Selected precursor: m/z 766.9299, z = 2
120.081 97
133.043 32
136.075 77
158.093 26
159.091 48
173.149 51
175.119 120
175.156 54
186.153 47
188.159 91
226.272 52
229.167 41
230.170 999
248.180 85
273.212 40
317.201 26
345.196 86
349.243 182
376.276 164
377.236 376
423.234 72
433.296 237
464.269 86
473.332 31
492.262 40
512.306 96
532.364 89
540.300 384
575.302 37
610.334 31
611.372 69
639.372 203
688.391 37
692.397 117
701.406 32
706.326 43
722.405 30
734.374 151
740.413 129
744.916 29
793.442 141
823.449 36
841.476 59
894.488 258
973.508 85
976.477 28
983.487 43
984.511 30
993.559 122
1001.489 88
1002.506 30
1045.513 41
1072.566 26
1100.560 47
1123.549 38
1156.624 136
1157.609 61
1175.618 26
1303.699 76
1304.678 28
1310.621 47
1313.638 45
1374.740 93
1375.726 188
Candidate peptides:
1. (tmt)-FYVTTC(cam)VGK(tmt), probability 99%
Elemental formula: C65[13C]8H115N13[15N]2O18S; Theoretical neutral mass: 1531.8474 Da; Error: -1.4 ppm; Explained intensity: 66%; Bond coverage: 8 of 8; Measured neutral mass: 1531.845 Da; Order taken from the database: none
Marked peaks:
376.28  y1+
433.30  y2+
532.36  y3+
692.40  y4+
793.44  y5+
894.49  y6+
993.56  y7+
1156.62  y8+
377.24  b1+
540.30  b2+
639.37  b3+
740.41  b4+
841.48  b5+
1001.49  b6+
1100.56  b7+
722.41  b4-H2O+
823.45  b5-H2O+
983.49  b6-H2O+
349.24  a1+
512.31  a2+
611.37  a3+
1072.57  a7+
120.08  immonium F
133.04  immonium C(cam)
136.08  immonium Y
230.17  tag ion

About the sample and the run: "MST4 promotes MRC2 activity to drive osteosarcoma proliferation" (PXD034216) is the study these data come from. This one is from Homo sapiens. The sample: strain: SaOS-2; material: osteosarcoma cells; tmt mix: MST4 overexpression and empty vector control, three replicates each. Digestion: trypsin. The peptide ions were fragmented by HCD; the mass spectrometer was Orbitrap Fusion.